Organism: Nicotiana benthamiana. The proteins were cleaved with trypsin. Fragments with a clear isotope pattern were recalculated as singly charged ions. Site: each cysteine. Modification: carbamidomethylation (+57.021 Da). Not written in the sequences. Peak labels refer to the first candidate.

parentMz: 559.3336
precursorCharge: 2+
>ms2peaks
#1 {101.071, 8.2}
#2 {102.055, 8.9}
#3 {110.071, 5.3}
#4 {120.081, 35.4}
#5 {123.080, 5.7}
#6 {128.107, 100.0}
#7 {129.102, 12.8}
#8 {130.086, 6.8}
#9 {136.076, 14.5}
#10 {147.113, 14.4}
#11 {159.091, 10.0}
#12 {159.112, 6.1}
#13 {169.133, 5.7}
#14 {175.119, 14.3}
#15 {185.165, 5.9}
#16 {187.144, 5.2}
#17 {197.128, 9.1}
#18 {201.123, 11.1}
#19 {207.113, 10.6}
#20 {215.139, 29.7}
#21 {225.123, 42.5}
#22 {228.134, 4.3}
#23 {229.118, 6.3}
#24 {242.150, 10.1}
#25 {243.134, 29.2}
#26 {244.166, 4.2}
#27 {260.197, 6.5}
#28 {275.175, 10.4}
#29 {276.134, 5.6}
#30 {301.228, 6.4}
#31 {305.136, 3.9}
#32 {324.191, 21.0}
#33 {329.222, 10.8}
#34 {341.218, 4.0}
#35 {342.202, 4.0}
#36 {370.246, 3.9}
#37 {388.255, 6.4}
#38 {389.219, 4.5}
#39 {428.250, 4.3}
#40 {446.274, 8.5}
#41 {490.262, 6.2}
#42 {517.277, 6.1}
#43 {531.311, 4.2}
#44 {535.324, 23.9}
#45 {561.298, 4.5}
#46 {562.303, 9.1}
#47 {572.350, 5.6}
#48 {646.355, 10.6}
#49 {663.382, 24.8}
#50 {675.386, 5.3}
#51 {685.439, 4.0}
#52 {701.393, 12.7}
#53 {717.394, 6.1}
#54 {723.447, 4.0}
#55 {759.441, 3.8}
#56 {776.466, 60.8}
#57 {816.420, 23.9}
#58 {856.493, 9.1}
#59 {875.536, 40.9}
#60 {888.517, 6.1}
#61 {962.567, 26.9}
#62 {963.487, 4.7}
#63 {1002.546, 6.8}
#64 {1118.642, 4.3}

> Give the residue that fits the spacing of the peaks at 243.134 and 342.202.
The difference is 99.068, which corresponds to valine (V), residue mass 99.068.

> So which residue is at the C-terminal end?
Lysine, i.e. K.

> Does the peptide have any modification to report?
Yes, the following: acetylation on the N-terminus.

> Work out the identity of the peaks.
101.071 → immonium Q
120.081 → immonium F
128.107 → a1
129.102 → y1-H2O
130.086 → y1-NH3
147.113 → y1
215.139 → a2
225.123 → b2-H2O
242.150 → int LQ
243.134 → b2
260.197 → y2
276.134 → int QF
324.191 → b3-H2O
341.218 → int VLQ
342.202 → b3
370.246 → y3-H2O
388.255 → y3
389.219 → int LQF
428.250 → int SVLQ
517.277 → int LQFQ
535.324 → y4
646.355 → y5-NH3
663.382 → y5
759.441 → y6-NH3
776.466 → y6
875.536 → y7
962.567 → y8

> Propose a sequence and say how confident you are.
[Acetyl]-LSVLQFQIK (prob. 0.85)

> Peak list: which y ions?
y1, y2, y3, y4, y5, y6, y7 and y8.